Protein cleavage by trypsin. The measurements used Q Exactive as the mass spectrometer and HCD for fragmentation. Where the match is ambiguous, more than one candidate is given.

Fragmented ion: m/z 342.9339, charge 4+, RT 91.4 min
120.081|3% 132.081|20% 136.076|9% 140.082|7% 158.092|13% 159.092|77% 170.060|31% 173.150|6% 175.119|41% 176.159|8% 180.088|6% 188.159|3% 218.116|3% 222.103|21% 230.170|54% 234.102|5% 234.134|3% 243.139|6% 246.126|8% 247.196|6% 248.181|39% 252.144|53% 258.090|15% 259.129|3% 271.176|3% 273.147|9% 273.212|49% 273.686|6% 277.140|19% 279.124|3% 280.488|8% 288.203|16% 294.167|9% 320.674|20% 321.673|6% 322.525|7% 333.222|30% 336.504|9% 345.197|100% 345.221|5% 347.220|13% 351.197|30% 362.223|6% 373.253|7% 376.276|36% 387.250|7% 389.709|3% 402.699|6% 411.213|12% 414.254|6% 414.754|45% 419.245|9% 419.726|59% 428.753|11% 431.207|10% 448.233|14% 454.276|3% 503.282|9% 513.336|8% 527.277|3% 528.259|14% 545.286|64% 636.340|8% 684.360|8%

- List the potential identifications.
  {"[TMT6plex]-DWHRPC[Carbamidomethyl]LR": "99%"}

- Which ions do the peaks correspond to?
  158.092 = y1-NH3; 159.092 = imm(W); 175.119 = y1; 230.170 = intact tag; 258.090 = internal-PC[Carbamidomethyl]; 271.176 = y2-NH3; 273.147 = y4^2+; 288.203 = y2; 294.167 = internal-HR; 345.197 = b1; 351.197 = y5^2+; 411.213 = y6-NH3^2+; 419.726 = y6^2+; 431.207 = y3-NH3; 448.233 = y3; 503.282 = a2; 527.277 = y4-H2O; 528.259 = y4-NH3; 545.286 = y4; 684.360 = y5-NH3